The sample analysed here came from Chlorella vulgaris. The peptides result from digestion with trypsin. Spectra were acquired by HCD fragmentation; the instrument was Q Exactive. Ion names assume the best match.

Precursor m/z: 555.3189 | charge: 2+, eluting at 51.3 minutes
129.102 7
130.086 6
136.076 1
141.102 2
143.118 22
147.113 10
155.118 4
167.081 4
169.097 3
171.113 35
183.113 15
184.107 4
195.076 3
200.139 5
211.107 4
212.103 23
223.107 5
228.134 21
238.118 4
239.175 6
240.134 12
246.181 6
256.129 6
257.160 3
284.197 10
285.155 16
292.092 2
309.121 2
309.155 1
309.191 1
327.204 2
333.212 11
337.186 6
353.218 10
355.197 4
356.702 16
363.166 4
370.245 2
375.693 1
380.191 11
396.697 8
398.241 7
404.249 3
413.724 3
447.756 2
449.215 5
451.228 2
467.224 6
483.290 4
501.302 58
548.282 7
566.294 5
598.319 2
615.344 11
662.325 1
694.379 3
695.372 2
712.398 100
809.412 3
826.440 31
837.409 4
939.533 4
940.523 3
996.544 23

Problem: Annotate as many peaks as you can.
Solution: {"y1": 147.113, "y2": 246.181, "y3": 333.212, "y4": 404.249, "y5": 501.302, "y6": 615.344, "y7": 712.398, "y7 2+": 356.702, "y8": 826.440, "y8 2+": 413.724, "y9": 939.533, "y10": 996.544, "b2": 171.113, "b3": 284.197, "b4": 398.241, "y1-H2O": 129.102, "y1-NH3": 130.086, "y5-H2O": 483.290, "y6-NH3": 598.319, "y7-NH3": 695.372, "y8-NH3": 809.412, "a2": 143.118, "a4": 370.245, "internal PA-CO": 141.102, "internal PA": 169.097, "internal NP-CO": 184.107, "internal LN-CO": 200.139, "internal NP": 212.103, "internal LN": 228.134, "internal PAS-H2O": 238.118, "internal PAS": 256.129, "internal GLN": 285.155, "internal PNP": 309.155, "internal PASV": 355.197, "internal PNPA": 380.191, "internal PNPAS": 467.224, "internal PNPASV": 566.294}

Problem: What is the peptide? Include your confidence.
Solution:
* IGLNPNPASVK (very high, 99%)

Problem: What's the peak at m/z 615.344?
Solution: m/z 615.344 corresponds to y6, i.e. the last 6 residues (NPASVK), charge 1+.